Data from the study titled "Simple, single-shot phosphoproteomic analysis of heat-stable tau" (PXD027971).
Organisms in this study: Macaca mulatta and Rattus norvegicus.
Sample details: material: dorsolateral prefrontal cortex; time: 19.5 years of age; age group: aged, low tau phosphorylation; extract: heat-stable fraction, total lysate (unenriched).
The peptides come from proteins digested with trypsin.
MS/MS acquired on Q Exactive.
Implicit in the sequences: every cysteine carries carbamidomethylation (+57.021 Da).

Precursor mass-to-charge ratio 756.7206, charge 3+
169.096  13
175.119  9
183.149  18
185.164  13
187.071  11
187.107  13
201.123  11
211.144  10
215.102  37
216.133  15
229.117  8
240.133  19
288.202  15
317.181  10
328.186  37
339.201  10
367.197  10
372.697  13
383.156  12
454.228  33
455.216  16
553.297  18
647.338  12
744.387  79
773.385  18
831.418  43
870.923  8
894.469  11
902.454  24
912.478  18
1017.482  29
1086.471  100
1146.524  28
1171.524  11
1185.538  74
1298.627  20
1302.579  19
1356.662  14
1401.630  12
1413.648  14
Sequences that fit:
  SKTPPSNLSPIEDASPTEELR - highly likely, 90%
Elemental formula: C96H158N26O37
Calculated mass: 2267.1281 Da
Error: +5.2 ppm
Intensity explained: 41%
Bond coverage: 11 of 20
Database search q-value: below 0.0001
Observed mass: 2267.140 Da
Order taken from the database: S1-K2, P4-S9, P10-I11, T17-E19
Peaks accounted for:
744.39	y6
831.42	y7
1017.48	y9
1146.52	y10
902.45	y8
912.48	b9
553.30	b11-NH3^2
455.22	internal PIED
288.20	y2
216.13	b2
1356.66	y12
372.70	y6^2
647.34	y5
894.47	b9-H2O
317.18	b3
175.12	y1
870.92	y16-NH3^2